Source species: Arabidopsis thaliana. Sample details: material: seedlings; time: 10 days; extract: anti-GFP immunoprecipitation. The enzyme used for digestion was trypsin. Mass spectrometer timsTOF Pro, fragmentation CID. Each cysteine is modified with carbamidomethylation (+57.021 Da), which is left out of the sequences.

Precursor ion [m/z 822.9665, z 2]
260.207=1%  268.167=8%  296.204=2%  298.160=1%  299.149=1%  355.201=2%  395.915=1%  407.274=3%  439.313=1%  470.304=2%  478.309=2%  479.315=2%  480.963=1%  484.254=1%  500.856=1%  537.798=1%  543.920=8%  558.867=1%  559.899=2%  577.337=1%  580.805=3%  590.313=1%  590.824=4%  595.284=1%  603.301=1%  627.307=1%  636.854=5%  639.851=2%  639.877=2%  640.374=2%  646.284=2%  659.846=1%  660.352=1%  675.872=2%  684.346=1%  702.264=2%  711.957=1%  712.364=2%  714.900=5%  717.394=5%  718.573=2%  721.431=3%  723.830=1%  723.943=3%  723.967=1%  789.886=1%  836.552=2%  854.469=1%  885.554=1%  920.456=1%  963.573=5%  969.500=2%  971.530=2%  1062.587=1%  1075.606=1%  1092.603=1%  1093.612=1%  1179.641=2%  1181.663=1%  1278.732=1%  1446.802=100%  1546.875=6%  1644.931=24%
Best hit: VVPAVSEELKDAFLK
Posterior probability: 0.90
Chemical formula: C76H125N17O23
Theoretical neutral mass: 1643.9134 Da
Mass error: +3.1 ppm
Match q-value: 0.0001
Protein's organism: Arabidopsis thaliana
Order not shown by the fragments: E8-L9, K10-D11, F13-K15
Peak labels: 1446.802 -> y13 | 1644.931 -> precursor | 268.167 -> internal-VPA | 714.900 -> y13-H2O++ | 963.573 -> y8 | 721.431 -> y6 | 407.274 -> y3 | 639.851 -> y11++ | 1179.641 -> y10 | 355.201 -> internal-PAVS | 478.309 -> y4 | 296.204 -> b3 | 590.313 -> y10++ | 1093.612 -> y9 isotope | 537.798 -> y9-H2O++ | 1092.603 -> y9